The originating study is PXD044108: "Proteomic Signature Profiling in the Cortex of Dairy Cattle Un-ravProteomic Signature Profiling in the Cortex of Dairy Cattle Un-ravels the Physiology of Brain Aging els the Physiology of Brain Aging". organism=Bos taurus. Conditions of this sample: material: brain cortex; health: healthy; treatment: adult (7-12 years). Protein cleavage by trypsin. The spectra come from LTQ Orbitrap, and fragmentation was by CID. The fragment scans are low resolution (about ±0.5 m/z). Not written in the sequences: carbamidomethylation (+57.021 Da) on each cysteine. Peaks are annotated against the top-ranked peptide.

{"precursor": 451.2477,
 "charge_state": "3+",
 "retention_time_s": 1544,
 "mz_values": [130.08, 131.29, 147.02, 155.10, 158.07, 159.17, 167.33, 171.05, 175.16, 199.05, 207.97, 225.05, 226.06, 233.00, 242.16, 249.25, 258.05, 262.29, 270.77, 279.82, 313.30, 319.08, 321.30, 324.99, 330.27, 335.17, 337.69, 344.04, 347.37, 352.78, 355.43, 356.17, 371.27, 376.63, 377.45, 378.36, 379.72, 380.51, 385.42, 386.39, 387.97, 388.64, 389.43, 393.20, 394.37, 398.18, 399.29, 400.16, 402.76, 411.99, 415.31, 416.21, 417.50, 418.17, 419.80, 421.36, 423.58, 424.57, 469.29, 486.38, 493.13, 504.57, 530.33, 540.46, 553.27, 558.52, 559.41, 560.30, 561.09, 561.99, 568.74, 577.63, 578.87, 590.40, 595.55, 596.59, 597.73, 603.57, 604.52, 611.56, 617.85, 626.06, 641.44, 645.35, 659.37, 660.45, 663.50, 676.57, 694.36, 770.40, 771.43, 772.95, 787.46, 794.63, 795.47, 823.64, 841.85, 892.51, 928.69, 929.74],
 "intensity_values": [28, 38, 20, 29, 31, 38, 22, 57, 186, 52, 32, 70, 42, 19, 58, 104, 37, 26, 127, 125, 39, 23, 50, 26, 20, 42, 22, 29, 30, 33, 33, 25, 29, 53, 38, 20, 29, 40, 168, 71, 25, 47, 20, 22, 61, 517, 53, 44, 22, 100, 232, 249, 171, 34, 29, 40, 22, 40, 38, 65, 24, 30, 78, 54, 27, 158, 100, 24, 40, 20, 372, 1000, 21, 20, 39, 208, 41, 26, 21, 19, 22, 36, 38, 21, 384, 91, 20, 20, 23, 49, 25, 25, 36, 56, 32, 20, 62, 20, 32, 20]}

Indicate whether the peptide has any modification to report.
None.

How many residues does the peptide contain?
The peptide has 13 residues.

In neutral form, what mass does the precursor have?
1350.721 Da, the result of (m/z minus 1.00728) times 3.

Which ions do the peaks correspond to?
[(147.02, "y1 +K"), (558.52, "y5"), (279.82, "y5^2+"), (249.25, "y7^3+ +GE"), (577.63, "y11^2+"), (385.42, "y11^3+"), (199.05, "b2 +TP"), (398.18, "b8^2+"), (568.74, "y11-18^2+ or y11-17^2+")]

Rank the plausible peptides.
TPPKSPGEPAKDK 99%

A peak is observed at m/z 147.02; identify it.
The signal at m/z 147.02 corresponds to y1, namely the last residue (K), charge 1+.

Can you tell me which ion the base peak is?
The peak at m/z 577.63 belongs to y11^2+, i.e. the last 11 residues (PKSPGEPAKDK), charge 2+.

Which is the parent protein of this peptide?
Tubulin polymerization-promoting protein (TPPP, Q27957), residues 12 to 24.

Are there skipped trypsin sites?
Yes; the enzyme missed 2, after K4 and K11.